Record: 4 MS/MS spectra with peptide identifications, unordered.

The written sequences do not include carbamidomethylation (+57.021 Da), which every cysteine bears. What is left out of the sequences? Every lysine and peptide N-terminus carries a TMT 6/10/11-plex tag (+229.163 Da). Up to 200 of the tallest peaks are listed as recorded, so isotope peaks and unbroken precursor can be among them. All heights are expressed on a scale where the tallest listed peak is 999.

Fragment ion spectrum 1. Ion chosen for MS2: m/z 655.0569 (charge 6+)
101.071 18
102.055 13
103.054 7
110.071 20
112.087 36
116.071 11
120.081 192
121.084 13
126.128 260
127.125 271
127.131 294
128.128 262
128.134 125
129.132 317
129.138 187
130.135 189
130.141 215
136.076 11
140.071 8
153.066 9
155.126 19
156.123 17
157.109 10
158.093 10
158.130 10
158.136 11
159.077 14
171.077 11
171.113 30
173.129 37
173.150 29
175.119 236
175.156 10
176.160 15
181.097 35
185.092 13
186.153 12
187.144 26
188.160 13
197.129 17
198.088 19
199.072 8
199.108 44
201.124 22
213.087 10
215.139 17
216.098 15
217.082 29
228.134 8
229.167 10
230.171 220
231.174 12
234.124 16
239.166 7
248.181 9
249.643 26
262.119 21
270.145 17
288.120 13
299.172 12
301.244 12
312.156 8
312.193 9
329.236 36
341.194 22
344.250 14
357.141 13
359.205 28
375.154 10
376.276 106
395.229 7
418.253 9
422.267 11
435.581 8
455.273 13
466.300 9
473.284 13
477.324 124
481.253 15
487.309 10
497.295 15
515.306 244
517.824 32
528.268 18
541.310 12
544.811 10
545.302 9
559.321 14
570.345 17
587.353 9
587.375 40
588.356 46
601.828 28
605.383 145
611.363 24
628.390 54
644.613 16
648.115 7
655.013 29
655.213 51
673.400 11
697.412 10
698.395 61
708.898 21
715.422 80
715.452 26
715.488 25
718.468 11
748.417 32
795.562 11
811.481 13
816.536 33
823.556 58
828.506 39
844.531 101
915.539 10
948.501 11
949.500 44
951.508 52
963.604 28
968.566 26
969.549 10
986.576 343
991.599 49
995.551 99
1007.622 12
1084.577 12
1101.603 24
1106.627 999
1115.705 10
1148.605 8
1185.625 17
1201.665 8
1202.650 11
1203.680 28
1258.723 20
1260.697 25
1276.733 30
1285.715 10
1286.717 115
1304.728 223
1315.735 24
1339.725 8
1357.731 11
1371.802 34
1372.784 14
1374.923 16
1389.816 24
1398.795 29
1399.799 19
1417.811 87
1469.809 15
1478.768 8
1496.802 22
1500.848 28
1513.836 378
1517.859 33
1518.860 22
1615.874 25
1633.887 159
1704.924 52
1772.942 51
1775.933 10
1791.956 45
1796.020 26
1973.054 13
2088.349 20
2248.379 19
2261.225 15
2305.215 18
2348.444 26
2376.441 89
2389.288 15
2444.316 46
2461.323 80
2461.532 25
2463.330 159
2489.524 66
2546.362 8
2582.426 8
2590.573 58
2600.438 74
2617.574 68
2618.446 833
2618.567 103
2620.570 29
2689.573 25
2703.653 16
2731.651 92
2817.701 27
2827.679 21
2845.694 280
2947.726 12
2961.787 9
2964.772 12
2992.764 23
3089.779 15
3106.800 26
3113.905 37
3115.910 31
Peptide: VHKPPKVQEKCQLEINFNTLQTK (confidence 99%)
Modifications: only the fixed ones
Formula: C163[13C]20H303N40[15N]5O46S
Calculated monoisotopic mass: 3924.2997 Da
Source protein: Alpha-actinin-4 (ACTN4, O43707)
Precursor neutral mass: 3924.298 Da
Assigned peaks: 376.276 = y1; 477.324 = y2; 239.166 = y2++; 605.383 = y3; 718.468 = y4; 329.236 = b1; 466.300 = b2; 823.556 = b3; 1374.923 = b6; 2088.349 = b10; 2248.379 = b11; 2376.441 = b12; 2489.524 = b13; 2731.651 = b15; 2845.694 = b16; 2992.764 = b17; 3106.800 = b18; 587.375 = y3-H2O; 588.356 = y3-NH3; 915.539 = y6-H2O; 2827.679 = b16-H2O; 3089.779 = b18-NH3; 301.244 = a1; 795.562 = a3; 2348.444 = a12; 2461.532 = a13; 2703.653 = a15; 2817.701 = a16; 2964.772 = a17; 101.071 = Q immonium; 102.055 = E immonium; 110.071 = H immonium; 120.081 = F immonium; 230.171 = intact tag; 126.128 = reporter; 127.125 = reporter; 127.131 = reporter; 128.128 = reporter; 128.134 = reporter; 129.132 = reporter; 129.138 = reporter; 130.135 = reporter; 130.141 = reporter; 121.084 = F immonium isotope; 231.174 = intact tag isotope

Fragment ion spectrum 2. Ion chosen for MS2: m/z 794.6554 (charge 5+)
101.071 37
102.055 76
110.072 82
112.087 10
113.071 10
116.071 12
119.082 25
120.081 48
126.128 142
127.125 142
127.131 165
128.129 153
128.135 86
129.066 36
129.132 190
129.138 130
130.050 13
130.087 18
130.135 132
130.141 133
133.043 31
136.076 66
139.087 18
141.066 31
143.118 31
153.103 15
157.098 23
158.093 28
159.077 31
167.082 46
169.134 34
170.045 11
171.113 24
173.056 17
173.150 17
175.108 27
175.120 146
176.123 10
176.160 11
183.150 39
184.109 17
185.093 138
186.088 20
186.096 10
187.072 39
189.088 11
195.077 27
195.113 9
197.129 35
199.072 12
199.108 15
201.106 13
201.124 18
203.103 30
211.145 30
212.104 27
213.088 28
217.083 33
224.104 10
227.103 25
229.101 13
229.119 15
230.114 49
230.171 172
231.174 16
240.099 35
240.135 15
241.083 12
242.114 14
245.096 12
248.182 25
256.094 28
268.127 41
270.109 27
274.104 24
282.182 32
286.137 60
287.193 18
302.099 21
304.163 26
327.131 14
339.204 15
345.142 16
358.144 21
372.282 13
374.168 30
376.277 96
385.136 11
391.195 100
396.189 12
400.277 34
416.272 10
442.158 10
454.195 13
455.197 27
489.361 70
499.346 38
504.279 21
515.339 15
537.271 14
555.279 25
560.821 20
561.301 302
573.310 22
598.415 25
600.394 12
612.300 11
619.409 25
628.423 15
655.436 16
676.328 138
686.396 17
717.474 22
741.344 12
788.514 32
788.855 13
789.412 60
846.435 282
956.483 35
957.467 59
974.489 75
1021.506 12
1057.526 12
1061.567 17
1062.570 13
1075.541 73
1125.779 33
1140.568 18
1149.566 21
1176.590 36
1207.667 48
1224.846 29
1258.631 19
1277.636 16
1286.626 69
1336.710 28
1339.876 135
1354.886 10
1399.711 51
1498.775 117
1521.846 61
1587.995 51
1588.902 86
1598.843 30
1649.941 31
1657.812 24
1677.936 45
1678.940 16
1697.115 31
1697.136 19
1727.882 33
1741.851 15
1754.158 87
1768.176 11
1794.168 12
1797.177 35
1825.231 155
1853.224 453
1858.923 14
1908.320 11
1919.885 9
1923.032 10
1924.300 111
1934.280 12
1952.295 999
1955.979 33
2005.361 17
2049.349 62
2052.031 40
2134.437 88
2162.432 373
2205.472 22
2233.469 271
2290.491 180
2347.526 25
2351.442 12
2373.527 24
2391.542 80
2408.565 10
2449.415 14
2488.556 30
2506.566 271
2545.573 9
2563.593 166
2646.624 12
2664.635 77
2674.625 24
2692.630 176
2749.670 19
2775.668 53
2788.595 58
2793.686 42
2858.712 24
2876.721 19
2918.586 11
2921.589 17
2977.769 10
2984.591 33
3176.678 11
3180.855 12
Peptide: GIVVGIKVDKGVVPLAGTDGETTTQGLDGLSER (confidence 99%)
Modifications: only the fixed ones
Formula: C165[13C]12H301N42[15N]3O56
Calculated monoisotopic mass: 3968.2402 Da
Source protein: Fructose-bisphosphate aldolase C (ALDOC, P09972)
Precursor neutral mass: 3968.241 Da
Assigned peaks: 175.120 = y1; 304.163 = y2; 391.195 = y3; 504.279 = y4; 561.301 = y5; 676.328 = y6; 789.412 = y7; 846.435 = y8; 974.489 = y9; 1075.541 = y10; 1176.590 = y11; 1277.636 = y12; 287.193 = b1; 400.277 = b2; 499.346 = b3; 598.415 = b4; 655.436 = b5; 1125.779 = b7; 1224.846 = b8; 1339.876 = b9; 1697.136 = b10; 1754.158 = b11; 1853.224 = b12; 1952.295 = b13; 2049.349 = b14; 2162.432 = b15; 2233.469 = b16; 2290.491 = b17; 2391.542 = b18; 2506.566 = b19; 2563.593 = b20; 2692.630 = b21; 2793.686 = b22; 3180.855 = b26; 158.093 = y1-NH3; 374.168 = y3-NH3; 956.483 = y9-H2O; 957.467 = y9-NH3; 1057.526 = y10-H2O; 1934.280 = b13-H2O; 2373.527 = b18-H2O; 2488.556 = b19-H2O; 2545.573 = b20-H2O; 2674.625 = b21-H2O; 2775.668 = b22-H2O; 2876.721 = b23-H2O; 2977.769 = b24-H2O; 372.282 = a2; 1825.231 = a12; 1924.300 = a13; 2134.437 = a15; 2205.472 = a16; 2664.635 = a21; 129.066 = internal-AG; 141.066 = internal-GT-H2O; 143.118 = internal-GI-CO; 157.098 = internal-VG; 159.077 = internal-GT; 169.134 = internal-VP-CO; 171.113 = internal-GI; 173.056 = internal-DG; 175.108 = internal-TT-CO; 183.150 = internal-PL-CO; 185.093 = internal-TT-H2O; 186.088 = internal-QG; 187.072 = internal-GE; 189.088 = internal-TD-CO; 197.129 = internal-VP; 199.072 = internal-TD-H2O; 201.124 = internal-LS; 203.103 = internal-TT; 211.145 = internal-PL; 212.104 = internal-TQ-H2O; 217.083 = internal-TD; 229.119 = internal-LD; 230.114 = internal-TQ; 256.094 = internal-GTD-H2O; 274.104 = internal-GTD; 282.182 = internal-PLA; 302.099 = internal-DGE; 339.204 = internal-PLAG; 345.142 = internal-AGTD; 555.279 = internal-PLAGTD; 101.071 = Q immonium; 102.055 = E immonium; 112.087 = R-NH3 immonium; 230.171 = intact tag; 126.128 = reporter; 127.125 = reporter; 127.131 = reporter; 128.129 = reporter; 128.135 = reporter; 129.132 = reporter; 129.138 = reporter; 130.135 = reporter; 130.141 = reporter; 176.123 = y1 isotope; 186.096 = internal-TT-H2O isotope; 231.174 = intact tag isotope

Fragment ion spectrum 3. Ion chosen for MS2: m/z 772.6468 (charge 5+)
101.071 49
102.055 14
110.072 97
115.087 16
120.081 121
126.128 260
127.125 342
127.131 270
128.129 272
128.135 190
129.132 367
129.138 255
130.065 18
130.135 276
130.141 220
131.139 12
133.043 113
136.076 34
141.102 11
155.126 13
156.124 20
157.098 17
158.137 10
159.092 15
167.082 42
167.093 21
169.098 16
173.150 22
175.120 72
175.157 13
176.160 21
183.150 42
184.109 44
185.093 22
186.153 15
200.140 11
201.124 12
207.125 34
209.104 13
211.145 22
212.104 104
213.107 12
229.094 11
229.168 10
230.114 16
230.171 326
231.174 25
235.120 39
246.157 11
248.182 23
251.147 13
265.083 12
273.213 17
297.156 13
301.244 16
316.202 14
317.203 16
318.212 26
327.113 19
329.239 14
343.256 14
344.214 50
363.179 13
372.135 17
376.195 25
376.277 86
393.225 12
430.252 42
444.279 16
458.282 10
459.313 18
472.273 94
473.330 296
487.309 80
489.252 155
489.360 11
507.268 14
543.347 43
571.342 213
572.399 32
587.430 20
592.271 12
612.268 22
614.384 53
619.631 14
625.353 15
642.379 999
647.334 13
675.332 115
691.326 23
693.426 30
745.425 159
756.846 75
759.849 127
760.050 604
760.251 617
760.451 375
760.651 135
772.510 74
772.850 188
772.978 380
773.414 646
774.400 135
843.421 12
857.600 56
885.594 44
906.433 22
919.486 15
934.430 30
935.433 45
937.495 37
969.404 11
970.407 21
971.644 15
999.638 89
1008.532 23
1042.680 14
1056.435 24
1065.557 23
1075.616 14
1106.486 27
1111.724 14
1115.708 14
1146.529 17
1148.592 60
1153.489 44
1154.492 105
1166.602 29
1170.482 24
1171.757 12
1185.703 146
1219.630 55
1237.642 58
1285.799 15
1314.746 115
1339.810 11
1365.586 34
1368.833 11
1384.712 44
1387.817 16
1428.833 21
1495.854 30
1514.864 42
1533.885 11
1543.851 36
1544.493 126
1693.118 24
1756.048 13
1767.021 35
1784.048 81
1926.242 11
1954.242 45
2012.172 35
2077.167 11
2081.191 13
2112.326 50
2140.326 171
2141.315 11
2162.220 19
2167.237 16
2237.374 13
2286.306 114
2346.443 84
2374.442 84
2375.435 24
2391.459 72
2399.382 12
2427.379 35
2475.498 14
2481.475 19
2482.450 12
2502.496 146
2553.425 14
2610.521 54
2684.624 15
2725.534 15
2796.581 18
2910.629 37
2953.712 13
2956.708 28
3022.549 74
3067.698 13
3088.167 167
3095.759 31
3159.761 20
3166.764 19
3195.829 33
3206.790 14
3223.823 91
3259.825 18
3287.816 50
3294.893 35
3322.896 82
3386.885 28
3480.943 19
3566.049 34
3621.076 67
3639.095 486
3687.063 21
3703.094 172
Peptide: KGQLNADEISLRPAQSFLM(+15.99)NKNQVPK (confidence 90%)
Modifications: oxidation on M19
Formula: C159[13C]16H292N42[15N]4O48S
Calculated monoisotopic mass: 3858.1961 Da
Source protein: Eukaryotic translation initiation factor 4 gamma 2 (EIF4G2, P78344)
Precursor neutral mass: 3858.198 Da
Assigned peaks: 376.277 = y1; 473.330 = y2; 572.399 = y3; 1171.757 = y6; 1285.799 = y7; 587.430 = b1; 885.594 = b4; 999.638 = b5; 1185.703 = b7; 1314.746 = b8; 1514.864 = b10; 1784.048 = b12; 2167.237 = b16; 2427.379 = b18; 3159.761 = b22; 3287.816 = b23; 3386.885 = b24; 1368.833 = y8-CH4SO; 2012.172 = y14-CH4SO; 2481.475 = y18-CH4SO; 2610.521 = y19-CH4SO; 2725.534 = y20-CH4SO; 2796.581 = y21-CH4SO; 2910.629 = y22-CH4SO; 1767.021 = b12-NH3; 3095.759 = b22-CH4SO; 3223.823 = b23-CH4SO; 3322.896 = b24-CH4SO; 857.600 = a4; 971.644 = a5; 1756.048 = a12; 2399.382 = a18; 3259.825 = a23; 759.849 = p-CH4SO^5; 101.071 = Q immonium; 102.055 = E immonium; 120.081 = F immonium; 230.171 = intact tag; 126.128 = reporter; 127.125 = reporter; 127.131 = reporter; 128.129 = reporter; 128.135 = reporter; 129.132 = reporter; 129.138 = reporter; 130.135 = reporter; 130.141 = reporter; 131.139 = reporter; 231.174 = intact tag isotope

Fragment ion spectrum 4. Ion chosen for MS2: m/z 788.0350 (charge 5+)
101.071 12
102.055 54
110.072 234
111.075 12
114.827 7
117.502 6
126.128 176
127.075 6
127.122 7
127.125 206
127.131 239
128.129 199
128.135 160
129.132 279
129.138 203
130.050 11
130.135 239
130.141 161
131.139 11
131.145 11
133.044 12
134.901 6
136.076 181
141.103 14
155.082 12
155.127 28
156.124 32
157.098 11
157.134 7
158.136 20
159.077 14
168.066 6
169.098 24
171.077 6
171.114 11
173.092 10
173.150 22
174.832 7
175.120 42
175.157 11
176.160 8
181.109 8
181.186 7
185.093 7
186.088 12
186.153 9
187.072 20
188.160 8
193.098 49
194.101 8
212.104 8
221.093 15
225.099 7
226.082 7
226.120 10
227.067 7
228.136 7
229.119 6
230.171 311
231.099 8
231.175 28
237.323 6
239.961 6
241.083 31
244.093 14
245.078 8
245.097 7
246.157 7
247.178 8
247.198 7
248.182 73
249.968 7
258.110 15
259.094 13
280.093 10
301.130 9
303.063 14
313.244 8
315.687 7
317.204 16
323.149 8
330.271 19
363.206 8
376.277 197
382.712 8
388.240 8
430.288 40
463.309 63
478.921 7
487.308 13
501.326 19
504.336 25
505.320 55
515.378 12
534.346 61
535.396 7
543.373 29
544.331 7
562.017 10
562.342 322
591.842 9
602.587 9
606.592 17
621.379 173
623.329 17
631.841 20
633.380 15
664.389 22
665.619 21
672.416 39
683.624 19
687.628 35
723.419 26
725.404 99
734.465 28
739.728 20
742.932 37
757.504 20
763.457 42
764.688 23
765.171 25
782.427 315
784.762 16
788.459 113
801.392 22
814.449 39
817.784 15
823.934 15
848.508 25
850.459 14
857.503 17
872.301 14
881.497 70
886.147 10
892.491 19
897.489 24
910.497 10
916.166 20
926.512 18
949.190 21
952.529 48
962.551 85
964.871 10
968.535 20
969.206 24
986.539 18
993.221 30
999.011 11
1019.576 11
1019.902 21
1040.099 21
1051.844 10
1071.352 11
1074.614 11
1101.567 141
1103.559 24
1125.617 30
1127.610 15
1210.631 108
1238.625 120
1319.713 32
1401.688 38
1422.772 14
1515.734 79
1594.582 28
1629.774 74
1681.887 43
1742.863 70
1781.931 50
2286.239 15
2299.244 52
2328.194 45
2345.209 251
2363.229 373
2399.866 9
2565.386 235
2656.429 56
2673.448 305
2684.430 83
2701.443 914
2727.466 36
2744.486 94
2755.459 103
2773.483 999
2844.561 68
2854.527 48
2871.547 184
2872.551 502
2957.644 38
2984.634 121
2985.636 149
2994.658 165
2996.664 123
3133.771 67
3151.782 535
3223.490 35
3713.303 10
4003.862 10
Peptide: TGIYSSTSCHKTPDKVNHAVLAVGYGEK (confidence 90%)
Modifications: only the fixed ones
Formula: C163[13C]16H287N41[15N]4O51S
Calculated monoisotopic mass: 3935.1386 Da
Source protein: Pro-cathepsin H (CTSH, P09668)
Precursor neutral mass: 3935.139 Da
Assigned peaks: 376.277 = y1; 505.320 = y2; 562.342 = y3; 725.404 = y4; 363.206 = y4++; 782.427 = y5; 881.497 = y6; 952.529 = y7; 388.240 = b2; 501.326 = b3; 664.389 = b4; 1781.931 = b12; 2701.443 = b18; 2871.547 = b20; 2984.634 = b21; 1125.617 = b25+++; 487.308 = y2-H2O; 544.331 = y3-H2O; 382.712 = y5-H2O++; 2684.430 = b18-NH3; 2755.459 = b19-NH3; 2854.527 = b20-NH3; 2673.448 = a18; 228.136 = internal-AVG; 323.149 = internal-NHA; 102.055 = E immonium; 110.072 = H immonium; 133.044 = C(cam) immonium; 136.076 = Y immonium; 230.171 = intact tag; 126.128 = reporter; 127.122 = reporter; 127.125 = reporter; 127.131 = reporter; 128.129 = reporter; 128.135 = reporter; 129.132 = reporter; 129.138 = reporter; 130.135 = reporter; 130.141 = reporter; 131.139 = reporter; 131.145 = reporter; 111.075 = H immonium isotope; 231.175 = intact tag isotope; 2872.551 = b20 isotope; 2985.636 = b21 isotope

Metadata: The sample comes from Homo sapiens. The peptides come from proteins digested with trypsin. The peptides were measured on Q Exactive HF-X. Note that fragments of known charge are reported as if singly charged.